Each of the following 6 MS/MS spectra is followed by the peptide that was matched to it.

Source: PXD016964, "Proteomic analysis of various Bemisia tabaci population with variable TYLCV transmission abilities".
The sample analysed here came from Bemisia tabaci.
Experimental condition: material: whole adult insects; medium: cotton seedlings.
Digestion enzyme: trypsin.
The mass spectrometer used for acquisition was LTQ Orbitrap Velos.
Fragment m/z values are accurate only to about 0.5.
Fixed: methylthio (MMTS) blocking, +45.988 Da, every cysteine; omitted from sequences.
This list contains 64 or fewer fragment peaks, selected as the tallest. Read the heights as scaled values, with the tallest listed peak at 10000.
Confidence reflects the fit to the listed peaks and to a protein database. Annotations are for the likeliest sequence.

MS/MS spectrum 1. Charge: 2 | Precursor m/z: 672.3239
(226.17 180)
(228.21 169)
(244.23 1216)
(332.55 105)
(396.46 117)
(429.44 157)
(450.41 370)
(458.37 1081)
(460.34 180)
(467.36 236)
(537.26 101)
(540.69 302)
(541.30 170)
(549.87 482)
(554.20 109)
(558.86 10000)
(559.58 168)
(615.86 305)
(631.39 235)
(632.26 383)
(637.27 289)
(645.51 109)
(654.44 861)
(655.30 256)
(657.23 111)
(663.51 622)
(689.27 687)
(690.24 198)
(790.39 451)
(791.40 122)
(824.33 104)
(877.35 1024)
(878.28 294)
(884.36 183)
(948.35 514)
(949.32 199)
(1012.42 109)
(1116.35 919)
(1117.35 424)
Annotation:
467.36  b5
537.26  b6-NH3
549.87  y12-H2O^2+
554.20  b6
558.86  y12^2+
615.86  y13^2+
632.26  y6
637.27  b7-H2O
655.30  b7
663.51  parent-H2O^2+
689.27  y7
690.24  y7 13C
790.39  y8
791.40  y8 13C
877.35  y9
878.28  y9 13C
884.36  b10
948.35  y10
949.32  y10 13C
1012.42  b11
1116.35  y12
1117.35  y12 13C
First choice: INPAASTGGDQGQK [90%]

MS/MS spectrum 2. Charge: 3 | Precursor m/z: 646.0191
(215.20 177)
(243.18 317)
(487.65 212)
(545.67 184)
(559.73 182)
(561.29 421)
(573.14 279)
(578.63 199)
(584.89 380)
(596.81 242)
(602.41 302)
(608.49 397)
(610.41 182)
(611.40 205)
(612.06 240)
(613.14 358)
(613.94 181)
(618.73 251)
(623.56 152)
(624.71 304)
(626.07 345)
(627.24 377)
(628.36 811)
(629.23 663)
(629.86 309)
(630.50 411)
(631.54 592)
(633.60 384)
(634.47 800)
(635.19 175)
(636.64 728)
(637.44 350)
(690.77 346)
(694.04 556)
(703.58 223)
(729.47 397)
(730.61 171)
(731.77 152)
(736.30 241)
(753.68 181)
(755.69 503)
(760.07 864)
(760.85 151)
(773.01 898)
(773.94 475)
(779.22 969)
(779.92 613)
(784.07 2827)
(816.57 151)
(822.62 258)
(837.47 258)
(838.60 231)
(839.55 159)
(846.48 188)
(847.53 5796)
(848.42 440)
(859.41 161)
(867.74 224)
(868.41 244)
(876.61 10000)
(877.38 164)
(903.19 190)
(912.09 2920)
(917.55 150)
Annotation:
784.07  y14^2+
847.53  y15^2+
876.61  y16^2+
912.09  y17^2+
First choice: LAGQGEVLLSQQEHVLSK [90%]

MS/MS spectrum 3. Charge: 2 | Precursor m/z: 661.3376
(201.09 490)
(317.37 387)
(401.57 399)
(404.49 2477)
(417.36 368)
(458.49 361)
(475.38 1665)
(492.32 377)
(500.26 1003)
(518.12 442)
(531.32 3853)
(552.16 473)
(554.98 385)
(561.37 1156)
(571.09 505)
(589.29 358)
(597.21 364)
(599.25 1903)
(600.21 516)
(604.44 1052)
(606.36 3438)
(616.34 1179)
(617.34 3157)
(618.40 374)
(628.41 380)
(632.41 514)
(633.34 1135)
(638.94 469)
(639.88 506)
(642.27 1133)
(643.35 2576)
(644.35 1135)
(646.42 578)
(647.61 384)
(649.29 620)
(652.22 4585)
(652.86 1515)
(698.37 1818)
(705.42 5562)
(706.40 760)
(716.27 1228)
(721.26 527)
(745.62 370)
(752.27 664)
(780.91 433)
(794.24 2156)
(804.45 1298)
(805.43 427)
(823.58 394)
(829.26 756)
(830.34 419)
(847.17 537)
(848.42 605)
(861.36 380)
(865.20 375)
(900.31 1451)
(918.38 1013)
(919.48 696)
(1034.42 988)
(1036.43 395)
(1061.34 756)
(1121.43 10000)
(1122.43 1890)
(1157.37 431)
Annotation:
317.37  y3
404.49  y4
475.38  y5
500.26  b5-H2O
561.37  y11^2+
599.25  b6-H2O
600.21  b6-H2O 13C
606.36  y6
617.34  b6
618.40  b6 13C
652.22  parent-H2O^2+
698.37  b7-H2O
705.42  y7
706.40  y7 13C
716.27  b7
804.45  y8
805.43  y8 13C
829.26  b8-H2O
830.34  b8-H2O 13C
900.31  b9-H2O
918.38  b9
1034.42  y10
1121.43  y11
1122.43  y11 13C
First choice: SISDDVVMASVAK [99%]

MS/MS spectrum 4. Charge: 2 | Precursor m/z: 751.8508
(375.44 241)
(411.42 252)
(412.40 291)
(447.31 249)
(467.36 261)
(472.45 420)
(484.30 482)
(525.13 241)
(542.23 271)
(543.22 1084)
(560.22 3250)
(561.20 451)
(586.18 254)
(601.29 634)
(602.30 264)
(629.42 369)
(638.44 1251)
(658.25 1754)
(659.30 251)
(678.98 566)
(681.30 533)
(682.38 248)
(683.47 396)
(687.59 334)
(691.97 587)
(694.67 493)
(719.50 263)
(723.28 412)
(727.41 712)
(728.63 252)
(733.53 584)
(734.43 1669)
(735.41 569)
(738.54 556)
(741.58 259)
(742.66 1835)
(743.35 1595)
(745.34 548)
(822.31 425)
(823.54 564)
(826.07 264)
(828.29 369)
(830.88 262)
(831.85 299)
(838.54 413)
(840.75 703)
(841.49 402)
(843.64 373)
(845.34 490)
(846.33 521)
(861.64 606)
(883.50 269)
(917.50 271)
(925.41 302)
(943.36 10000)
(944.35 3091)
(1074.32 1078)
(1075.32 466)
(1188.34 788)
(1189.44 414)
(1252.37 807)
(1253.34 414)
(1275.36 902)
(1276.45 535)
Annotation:
542.23  b5-H2O
543.22  b5-NH3
560.22  b5
561.20  b5 13C
601.29  y5
602.30  y5 13C
638.44  y12^2+
658.25  y6
659.30  y6 13C
742.66  parent-H2O^2+
745.34  y7
845.34  b8
846.33  y8
925.41  y9-H2O
943.36  y9
944.35  y9 13C
1074.32  y10
1075.32  y10 13C
1188.34  y11
1189.44  y11 13C
1275.36  y12
1276.45  y12 13C
First choice: NLSNMPTSGPEAER [99%]

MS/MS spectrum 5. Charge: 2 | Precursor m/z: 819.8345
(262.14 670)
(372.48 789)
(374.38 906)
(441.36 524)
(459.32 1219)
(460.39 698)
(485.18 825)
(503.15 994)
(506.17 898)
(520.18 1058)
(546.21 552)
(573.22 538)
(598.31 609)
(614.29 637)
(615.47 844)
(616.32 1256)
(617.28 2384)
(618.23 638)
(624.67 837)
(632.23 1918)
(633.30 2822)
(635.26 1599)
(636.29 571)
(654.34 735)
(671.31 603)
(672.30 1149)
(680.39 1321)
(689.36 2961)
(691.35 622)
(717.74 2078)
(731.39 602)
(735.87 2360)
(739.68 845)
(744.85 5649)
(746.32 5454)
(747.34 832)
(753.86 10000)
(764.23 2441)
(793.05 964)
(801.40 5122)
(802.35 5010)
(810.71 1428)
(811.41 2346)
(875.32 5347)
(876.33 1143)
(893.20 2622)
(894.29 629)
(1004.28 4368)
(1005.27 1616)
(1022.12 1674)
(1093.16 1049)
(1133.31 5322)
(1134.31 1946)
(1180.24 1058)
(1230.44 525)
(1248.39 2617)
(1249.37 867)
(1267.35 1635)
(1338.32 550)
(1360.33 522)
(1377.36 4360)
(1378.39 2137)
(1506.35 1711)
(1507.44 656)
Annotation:
262.14  y2
441.36  b5-H2O
459.32  b5
506.17  y4
546.21  b6
617.28  b7
618.23  b7 13C
624.67  b12^2+
635.26  y5
636.29  y5 13C
689.36  b13^2+
746.32  b8
747.34  b8 13C
753.86  b14^2+
764.23  y6
810.71  parent-H2O^2+
875.32  b9
876.33  b9 13C
893.20  y7
894.29  y7 13C
1004.28  b10
1005.27  b10 13C
1022.12  y8
1093.16  y9
1133.31  b11
1134.31  b11 13C
1180.24  y10
1230.44  b12-H2O
1248.39  b12
1249.37  b12 13C
1267.35  y11
1338.32  y12
1360.33  b13-NH3
1377.36  b13
1378.39  b13 13C
1506.35  b14
1507.44  b14 13C
First choice: KATASSAEEEEDEEN [99%]

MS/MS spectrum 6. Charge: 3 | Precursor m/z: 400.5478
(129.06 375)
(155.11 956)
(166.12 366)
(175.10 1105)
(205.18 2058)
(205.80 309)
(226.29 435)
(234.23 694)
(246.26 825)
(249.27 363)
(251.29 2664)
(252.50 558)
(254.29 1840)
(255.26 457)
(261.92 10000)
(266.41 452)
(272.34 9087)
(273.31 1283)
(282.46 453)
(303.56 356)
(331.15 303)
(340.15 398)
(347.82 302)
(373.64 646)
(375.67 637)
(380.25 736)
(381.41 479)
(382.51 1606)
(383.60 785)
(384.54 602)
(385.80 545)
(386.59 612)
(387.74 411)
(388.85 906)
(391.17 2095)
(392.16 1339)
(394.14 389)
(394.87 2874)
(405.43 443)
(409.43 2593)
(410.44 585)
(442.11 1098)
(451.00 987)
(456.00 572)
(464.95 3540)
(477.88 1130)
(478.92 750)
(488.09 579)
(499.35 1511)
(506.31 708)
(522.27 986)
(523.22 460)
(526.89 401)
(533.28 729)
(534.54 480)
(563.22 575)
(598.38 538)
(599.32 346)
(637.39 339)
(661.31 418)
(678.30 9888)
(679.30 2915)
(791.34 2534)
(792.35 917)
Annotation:
129.06  a1
175.10  y1
205.18  y3^2+
261.92  y4^2+
272.34  y2
391.17  y3-H2O
394.87  parent-H2O^3+
464.95  b8^2+
506.31  b4
522.27  y4
523.22  y4 13C
563.22  b5
637.39  y5
661.31  b6-NH3
678.30  b6
679.30  b6 13C
791.34  b7
792.35  b7 13C
First choice: RTFTGDLHPR [99%]